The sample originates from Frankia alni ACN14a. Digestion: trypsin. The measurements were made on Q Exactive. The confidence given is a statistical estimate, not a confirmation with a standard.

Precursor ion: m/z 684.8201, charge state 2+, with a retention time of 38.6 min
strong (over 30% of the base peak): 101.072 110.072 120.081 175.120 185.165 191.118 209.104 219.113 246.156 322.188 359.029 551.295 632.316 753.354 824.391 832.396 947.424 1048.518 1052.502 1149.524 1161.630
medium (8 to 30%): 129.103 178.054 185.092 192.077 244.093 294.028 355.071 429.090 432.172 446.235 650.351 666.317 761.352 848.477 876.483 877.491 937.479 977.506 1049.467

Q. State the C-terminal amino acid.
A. Arginine [R].

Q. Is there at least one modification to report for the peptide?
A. No reportable modification.

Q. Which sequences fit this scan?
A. TSQDLASDFASAR
P(correct): 99%
Also possible: none

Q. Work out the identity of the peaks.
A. 101.072: Imm-Q, 120.081: Imm-F, 175.120: y1, 246.156: y2, 432.172: b4, 551.295: y5, 666.317: y6, 753.354: y7, 824.391: y8, 937.479: y9, 1052.502: y10

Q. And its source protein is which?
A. ABC transporter substrate-binding protein (FRAAL1144, Q0RRL1), residues 292 to 304.

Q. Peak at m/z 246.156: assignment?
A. m/z 246.156 is y2: the last 2 residues (AR), charge 1+.

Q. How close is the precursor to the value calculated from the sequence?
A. Compared with the calculated m/z (684.8231), the error amounts to -4.4 ppm.

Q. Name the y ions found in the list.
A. y1, y2, y5, y6, y7, y8, y9 and y10.